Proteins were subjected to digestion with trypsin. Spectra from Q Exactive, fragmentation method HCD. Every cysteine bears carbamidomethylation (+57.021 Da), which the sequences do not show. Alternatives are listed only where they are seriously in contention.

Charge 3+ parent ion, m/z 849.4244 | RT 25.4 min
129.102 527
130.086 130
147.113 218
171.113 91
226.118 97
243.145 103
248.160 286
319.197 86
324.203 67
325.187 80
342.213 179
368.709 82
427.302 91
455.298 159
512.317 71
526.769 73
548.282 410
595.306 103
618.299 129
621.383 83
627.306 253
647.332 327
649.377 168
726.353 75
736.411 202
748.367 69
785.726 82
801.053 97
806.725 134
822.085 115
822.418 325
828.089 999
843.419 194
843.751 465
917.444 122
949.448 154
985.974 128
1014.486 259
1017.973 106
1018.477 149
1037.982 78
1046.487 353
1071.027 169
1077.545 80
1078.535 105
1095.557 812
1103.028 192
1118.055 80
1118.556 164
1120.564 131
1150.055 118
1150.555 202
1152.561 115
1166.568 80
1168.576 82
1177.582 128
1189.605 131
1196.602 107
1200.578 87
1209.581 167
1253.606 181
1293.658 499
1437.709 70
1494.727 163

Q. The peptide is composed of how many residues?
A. Residues: 23.

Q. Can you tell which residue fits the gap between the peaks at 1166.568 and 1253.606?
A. Observed difference: 87.038. Matching residue: serine (S). Residue mass: 87.032.

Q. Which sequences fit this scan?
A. KNVLGHM[Oxidation]QQGGSPTPFDRNFATK, almost certain

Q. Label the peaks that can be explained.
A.
y1	147.113
y2	248.160
y3	319.197
y6	736.411
y6^2	368.709
y9	1095.557
y9^2	548.282
y10	1196.602
y11	1293.658
y11^2	647.332
y13	1437.709
y14	1494.727
y17^2	949.448
y18^2	1017.973
y19^2	1046.487
y20^2	1103.028
y21^2	1152.561
y22^2	1209.581
y22^3	806.725
b2	243.145
b3	342.213
b4	455.298
b5	512.317
b6	649.377
b9^2	526.769
b11	1166.568
b12	1253.606
b12^2	627.306
b14^2	726.353
b21^2	1150.055
b22^2	1200.578
y1-H2O	129.102
y1-NH3	130.086
y9-H2O	1077.545
y9-NH3	1078.535
y17-CH4SO^2	917.444
y18-CH4SO^2	985.974
y19-CH4SO^2	1014.486
y19-NH3^2	1037.982
y20-CH4SO^2	1071.027
y21-CH4SO^2	1120.564
y22-CH4SO^2	1177.582
b2-NH3	226.118
b3-H2O	324.203
b12-CH4SO	1189.605
b12-H2O^2	618.299
a4	427.302
a6	621.383
precursor-CH4SO^3	828.089
precursor-H2O^3	843.419
precursor-NH3^3	843.751
int. LG	171.113
y18^2+i	1018.477
b21^2+i	1150.555